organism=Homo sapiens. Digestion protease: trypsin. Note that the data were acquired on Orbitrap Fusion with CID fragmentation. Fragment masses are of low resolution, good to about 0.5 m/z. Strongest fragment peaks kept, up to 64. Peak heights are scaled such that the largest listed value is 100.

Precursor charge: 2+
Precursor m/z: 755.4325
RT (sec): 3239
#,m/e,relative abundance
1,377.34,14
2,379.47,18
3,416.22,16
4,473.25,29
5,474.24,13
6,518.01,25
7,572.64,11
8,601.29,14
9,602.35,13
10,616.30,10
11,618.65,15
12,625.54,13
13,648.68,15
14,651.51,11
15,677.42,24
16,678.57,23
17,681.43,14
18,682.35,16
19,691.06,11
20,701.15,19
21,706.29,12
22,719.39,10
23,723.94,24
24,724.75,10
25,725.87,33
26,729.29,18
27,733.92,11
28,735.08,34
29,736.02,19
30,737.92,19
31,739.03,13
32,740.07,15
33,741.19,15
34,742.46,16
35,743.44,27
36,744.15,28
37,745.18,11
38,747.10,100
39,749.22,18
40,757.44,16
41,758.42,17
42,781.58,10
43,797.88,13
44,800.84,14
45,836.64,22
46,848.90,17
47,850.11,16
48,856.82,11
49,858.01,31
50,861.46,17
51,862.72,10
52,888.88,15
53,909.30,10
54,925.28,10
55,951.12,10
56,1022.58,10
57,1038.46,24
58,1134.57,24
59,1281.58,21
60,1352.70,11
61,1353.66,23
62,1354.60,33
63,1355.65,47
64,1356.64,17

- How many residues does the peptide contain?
  10 residues long.

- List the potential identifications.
  (+229.16)-FFGGDRGAPK(+229.16), 0.95

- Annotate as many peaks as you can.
  377.34 b1+; 379.47 y5++; 473.25 y2+; 601.29 y4+; 757.44 y5+; 909.30 b6+; 1134.57 b9+

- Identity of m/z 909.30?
  The m/z 909.30 peak is b6+, meaning the first 6 residues (FFGGDR), charge 1+.

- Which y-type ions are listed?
  y2, y4 and y5.

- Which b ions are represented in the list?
  b1, b6 and b9.

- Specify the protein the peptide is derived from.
  Myelin basic protein (MBP, P02686), residues 178 to 187.